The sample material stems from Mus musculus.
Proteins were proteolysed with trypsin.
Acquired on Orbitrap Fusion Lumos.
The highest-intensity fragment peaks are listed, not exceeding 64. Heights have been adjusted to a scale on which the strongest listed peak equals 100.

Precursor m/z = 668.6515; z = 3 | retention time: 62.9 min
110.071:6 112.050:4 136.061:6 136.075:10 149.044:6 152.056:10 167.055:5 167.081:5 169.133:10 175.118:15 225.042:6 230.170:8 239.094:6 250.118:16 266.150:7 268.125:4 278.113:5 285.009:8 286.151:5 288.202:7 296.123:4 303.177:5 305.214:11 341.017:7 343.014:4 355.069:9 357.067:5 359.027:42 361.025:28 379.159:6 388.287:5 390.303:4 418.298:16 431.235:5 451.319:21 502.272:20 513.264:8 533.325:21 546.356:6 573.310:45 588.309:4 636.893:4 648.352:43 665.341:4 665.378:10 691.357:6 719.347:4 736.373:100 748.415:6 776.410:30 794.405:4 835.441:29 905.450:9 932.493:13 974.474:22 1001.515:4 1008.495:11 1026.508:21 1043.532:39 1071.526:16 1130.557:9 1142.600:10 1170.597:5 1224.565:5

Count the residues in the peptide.
14 residues in total.

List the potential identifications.
1. (+304.21)-LDDQES(+79.97)PVYAAQQR | 0.99

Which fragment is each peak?
136.075 = immonium Y, 175.118 = y(1), 286.151 = y(2)-NH3, 303.177 = y(2), 305.214 = cleaved tag, 390.303 = a(1), 418.298 = b(1), 431.235 = y(3), 502.272 = y(4), 533.325 = b(2), 573.310 = y(5), 648.352 = b(3), 719.347 = y(6)-NH3, 736.373 = y(6), 748.415 = a(4), 776.410 = b(4), 835.441 = y(7), 905.450 = b(5), 932.493 = y(8), 974.474 = b(6)-H3PO4, 1001.515 = y(9)-H3PO4, 1071.526 = b(7)-H3PO4, 1130.557 = y(10)-H3PO4, 1170.597 = b(8)-H3PO4

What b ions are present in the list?
b1, b2, b3, b4 and b5.

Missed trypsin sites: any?
The peptide contains none.

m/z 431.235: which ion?
The annotation at m/z 431.235 is y(3), which stands for the last 3 residues (QQR), charge 1+.

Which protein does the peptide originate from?
Paired amphipathic helix protein Sin3a (Sin3a, Q60520), residues 5 to 18.